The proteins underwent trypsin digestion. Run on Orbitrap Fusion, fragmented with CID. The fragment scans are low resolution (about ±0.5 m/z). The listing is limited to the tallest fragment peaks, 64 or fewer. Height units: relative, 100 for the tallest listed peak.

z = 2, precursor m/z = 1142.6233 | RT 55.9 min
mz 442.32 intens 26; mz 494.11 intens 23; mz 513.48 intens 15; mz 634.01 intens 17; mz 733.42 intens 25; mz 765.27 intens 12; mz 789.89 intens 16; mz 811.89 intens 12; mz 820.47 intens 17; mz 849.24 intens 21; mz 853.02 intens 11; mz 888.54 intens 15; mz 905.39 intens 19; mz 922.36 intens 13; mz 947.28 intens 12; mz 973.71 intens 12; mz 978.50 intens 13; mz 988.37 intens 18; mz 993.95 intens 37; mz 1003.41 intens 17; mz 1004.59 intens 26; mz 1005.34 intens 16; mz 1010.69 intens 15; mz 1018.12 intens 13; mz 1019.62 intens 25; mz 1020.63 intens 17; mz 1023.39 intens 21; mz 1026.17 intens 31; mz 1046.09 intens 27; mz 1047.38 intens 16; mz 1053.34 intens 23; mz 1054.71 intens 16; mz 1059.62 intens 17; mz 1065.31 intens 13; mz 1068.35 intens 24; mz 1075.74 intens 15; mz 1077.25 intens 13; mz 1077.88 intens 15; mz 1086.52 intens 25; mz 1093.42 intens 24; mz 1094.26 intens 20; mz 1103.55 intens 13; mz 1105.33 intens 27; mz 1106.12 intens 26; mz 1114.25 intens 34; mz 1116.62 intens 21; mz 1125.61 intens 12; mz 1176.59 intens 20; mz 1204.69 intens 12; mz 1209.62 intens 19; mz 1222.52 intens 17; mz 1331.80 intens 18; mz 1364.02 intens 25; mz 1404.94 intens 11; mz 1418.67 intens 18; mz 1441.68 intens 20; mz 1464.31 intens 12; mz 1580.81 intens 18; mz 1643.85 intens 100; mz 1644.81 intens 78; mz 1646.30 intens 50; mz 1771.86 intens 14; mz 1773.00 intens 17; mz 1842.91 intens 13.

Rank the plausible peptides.
#1 SLQLAQPQSQQATGLYQPVAR (0.99)

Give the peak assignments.
| m/z | ion |
|---|---|
| 1643.85 | y15 |
| 1644.81 | y15 isotope |
| 1004.59 | y9 |
| 442.32 | y4 or b4 |
| 733.42 | y6 |
| 1209.62 | b11 |
| 1331.80 | y12 |
| 1418.67 | y13 |
| 1773.00 | y16 isotope |
| 1075.74 | y10 |
| 513.48 | b5 |
| 1771.86 | y16 |
| 1842.91 | y17 or b17 |
| 978.50 | y18^2 |

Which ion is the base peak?
m/z 1643.85 is due to y15, that is, the last 15 residues (PQSQQATGLYQPVAR), charge 1+.

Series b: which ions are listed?
b5 and b11.